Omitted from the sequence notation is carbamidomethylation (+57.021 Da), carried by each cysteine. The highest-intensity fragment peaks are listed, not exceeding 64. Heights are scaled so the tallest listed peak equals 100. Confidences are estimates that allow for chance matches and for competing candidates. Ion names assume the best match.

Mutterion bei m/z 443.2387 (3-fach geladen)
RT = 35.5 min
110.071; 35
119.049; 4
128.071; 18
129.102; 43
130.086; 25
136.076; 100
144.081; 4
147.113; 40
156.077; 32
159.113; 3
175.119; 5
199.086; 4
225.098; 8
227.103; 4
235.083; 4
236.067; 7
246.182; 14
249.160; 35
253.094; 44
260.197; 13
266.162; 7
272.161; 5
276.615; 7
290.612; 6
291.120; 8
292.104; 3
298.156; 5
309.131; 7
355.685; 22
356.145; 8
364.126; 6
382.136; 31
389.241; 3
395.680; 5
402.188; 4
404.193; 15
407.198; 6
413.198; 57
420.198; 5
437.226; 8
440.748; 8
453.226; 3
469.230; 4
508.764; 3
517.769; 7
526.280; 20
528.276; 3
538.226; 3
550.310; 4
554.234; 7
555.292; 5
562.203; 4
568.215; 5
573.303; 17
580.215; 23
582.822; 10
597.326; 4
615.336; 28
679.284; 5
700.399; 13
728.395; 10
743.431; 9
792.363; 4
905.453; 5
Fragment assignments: 110.071: imm H | 129.102: y1-H2O | 130.086: y1-NH3 | 136.076: imm Y | 147.113: y1 | 249.160: a2 | 260.197: y2 | 309.131: int GNH | 356.145: int PEE | 389.241: y3 | 437.226: int GNHK | 440.748: y7++ | 469.230: int PEEL | 517.769: y9-NH3++ | 526.280: y9++ | 582.822: y10++ | 597.326: y5-H2O | 615.336: y5 | 743.431: y6
ID: YIGNHKPEELK, probability 0.99
PTMs: none | Molecular formula: C60H94N16O18 | Precursor error: +0.8 ppm | Bond coverage: 8 of 10

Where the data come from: The proteins were cleaved with trypsin. Instrument used: Orbitrap Exploris 480. Fragmentation used: HCD.